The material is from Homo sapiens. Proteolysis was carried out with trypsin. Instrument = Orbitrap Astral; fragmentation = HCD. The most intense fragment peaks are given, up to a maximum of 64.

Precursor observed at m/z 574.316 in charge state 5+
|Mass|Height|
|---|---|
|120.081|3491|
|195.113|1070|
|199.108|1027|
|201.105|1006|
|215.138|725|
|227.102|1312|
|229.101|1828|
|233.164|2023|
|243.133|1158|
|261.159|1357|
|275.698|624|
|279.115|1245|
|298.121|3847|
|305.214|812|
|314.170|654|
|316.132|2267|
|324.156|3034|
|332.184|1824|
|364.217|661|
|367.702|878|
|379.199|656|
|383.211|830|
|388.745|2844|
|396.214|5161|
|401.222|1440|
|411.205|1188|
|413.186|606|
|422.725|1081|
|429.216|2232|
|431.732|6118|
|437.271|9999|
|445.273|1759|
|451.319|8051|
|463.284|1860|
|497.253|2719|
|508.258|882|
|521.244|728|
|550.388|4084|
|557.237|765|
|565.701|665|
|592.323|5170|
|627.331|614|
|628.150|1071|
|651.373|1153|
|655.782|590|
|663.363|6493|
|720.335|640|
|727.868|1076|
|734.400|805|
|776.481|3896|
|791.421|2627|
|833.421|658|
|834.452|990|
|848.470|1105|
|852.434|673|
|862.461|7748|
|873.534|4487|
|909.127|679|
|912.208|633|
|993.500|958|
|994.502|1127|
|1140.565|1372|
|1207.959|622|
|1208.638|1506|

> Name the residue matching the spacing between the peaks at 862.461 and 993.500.
Measured gap 131.039 versus residue mass 131.040: a match to methionine (M).

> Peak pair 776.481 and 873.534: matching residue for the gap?
The gap comes to 97.053. The residue that fits is proline (P), residue mass 97.053.

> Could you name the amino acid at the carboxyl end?
Residue: lysine (K).

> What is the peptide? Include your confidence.
[TMTpro]-GTEAAGAMFLEAIPMSIPPEVK[TMTpro] (confidence 0.99)

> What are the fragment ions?
451.319 (y1), 550.388 (y2), 275.698 (y2 2+), 776.481 (y4), 388.745 (y4 2+), 873.534 (y5), 437.271 (y5 2+), 651.373 (y9 2+), 463.284 (b2), 592.323 (b3), 663.363 (b4), 734.400 (b5), 791.421 (b6), 862.461 (b7), 993.500 (b8), 1140.565 (b9), 445.273 (b2-H2O), 195.113 (internal PP), 199.108 (internal PE-CO), 201.105 (internal PM-CO), 215.138 (internal LE-CO), 227.102 (internal PE), 229.101 (internal PM), 233.164 (internal FL-CO), 243.133 (internal LE), 261.159 (internal FL), 279.115 (internal MF), 298.121 (internal PMS-H2O), 314.170 (internal LEA), 316.132 (internal PMS), 324.156 (internal PPE), 429.216 (internal IPMS), 521.244 (internal MFLE), 120.081 (imm. F), 305.214 (cleaved tag), 994.502 (b8 iso1)

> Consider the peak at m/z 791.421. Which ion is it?
The peak at m/z 791.421 comes from b6, that is, the first 6 residues (GTEAAG), charge 1+.

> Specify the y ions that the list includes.
y1, y2, y4, y5 and y9.

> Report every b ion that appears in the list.
b2, b3, b4, b5, b6, b7, b8 and b9.